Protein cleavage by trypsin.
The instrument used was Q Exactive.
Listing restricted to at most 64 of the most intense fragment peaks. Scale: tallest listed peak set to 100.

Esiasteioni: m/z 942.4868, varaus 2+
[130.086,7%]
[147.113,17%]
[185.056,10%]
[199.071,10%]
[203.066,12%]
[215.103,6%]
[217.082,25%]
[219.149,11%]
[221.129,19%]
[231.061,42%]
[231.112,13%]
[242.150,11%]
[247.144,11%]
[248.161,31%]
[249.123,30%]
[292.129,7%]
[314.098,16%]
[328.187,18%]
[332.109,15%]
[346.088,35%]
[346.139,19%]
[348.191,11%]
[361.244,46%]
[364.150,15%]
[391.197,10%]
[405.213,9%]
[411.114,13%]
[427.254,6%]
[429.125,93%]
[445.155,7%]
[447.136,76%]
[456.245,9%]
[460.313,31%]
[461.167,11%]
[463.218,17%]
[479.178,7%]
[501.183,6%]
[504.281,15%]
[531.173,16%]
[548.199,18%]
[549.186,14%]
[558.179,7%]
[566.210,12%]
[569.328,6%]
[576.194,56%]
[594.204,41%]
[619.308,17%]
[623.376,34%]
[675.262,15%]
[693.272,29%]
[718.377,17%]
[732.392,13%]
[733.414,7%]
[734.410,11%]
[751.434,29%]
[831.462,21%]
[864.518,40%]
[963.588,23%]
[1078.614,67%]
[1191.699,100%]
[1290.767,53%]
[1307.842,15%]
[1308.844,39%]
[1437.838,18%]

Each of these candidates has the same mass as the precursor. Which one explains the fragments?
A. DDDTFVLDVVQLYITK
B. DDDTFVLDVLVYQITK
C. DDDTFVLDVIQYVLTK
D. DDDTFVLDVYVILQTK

Candidate C, DDDTFVLDVIQYVLTK. How many b and y ions does each candidate match? 14 for A, 15 for B, 17 for C and 13 for D.

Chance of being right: 0.99
Labelled peaks: y10 = 1191.699, b4-H2O = 429.125, b4 = 447.136, y9 = 1078.614, b5-H2O = 576.194, y11 = 1290.767, y3 = 361.244, b2 = 231.061, b5 = 594.204, y7 = 864.518, b3 = 346.088, y5 = 623.376, y2 = 248.161, y4 = 460.313, internal-TF = 249.123, b6 = 693.272, y6 = 751.434, internal-DT = 217.082, y8 = 963.588, internal-DTF-H2O = 346.139, internal-TF-CO = 221.129, internal-VLD = 328.187, y12 = 1437.838, y1 = 147.113, internal-DTFV = 463.218, internal-DDT-H2O = 314.098, internal-VIQY = 504.281, b6-H2O = 675.262, internal-DTF = 364.150, internal-DDT = 332.109, internal-TF-H2O = 231.112, a5 = 566.210, a2 = 203.066, internal-FV-CO = 219.149, internal-FV = 247.144, internal-IQ = 242.150, internal-TFV = 348.191, y6-NH3 = 734.410, internal-DT-H2O = 199.071, internal-QYV = 391.197, internal-IQY = 405.213, internal-DVIQ = 456.245, internal-DDTF = 479.178, internal-QY = 292.129, y1-NH3 = 130.086, internal-VLDV = 427.254, internal-DV = 215.103